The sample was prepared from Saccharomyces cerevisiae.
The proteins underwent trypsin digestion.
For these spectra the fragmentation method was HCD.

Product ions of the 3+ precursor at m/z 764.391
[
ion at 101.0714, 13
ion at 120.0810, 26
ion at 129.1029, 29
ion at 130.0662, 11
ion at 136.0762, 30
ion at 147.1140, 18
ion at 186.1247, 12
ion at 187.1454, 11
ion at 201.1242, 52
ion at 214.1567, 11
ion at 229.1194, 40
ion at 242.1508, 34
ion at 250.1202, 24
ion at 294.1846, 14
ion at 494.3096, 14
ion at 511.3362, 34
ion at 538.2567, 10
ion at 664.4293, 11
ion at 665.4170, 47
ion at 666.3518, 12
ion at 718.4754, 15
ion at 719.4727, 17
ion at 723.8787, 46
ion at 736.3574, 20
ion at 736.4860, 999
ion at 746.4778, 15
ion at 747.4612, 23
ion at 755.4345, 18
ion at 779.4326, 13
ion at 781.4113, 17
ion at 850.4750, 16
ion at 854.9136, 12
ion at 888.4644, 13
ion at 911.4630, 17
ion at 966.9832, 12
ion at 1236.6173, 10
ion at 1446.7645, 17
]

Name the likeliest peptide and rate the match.
- EVIQIM(ox)DPEQEIALKEFDK (99%)

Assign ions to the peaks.
- 147.1140: y1
- 538.2567: y4
- 666.3518: y5
- 779.4326: y6
- 850.4750: y7
- 1446.7645: y12
- 723.8787: y12 2+
- 781.4113: y13 2+
- 854.9136: y14 2+
- 911.4630: y15 2+
- 229.1194: b2
- 129.1029: y1-H2O
- 966.9832: y16-NH3 2+
- 201.1242: a2
- 101.0714: Imm-Q
- 120.0810: Imm-F

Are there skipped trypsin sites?
1; cleavage was missed after K15.

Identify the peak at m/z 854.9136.
The signal at m/z 854.9136 is annotated y14 2+: the last 14 residues (MDPEQEIALKEFDK), charge 2+.

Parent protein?
NifU-like protein, mitochondrial (NFU1, P32860), residues 223 to 241.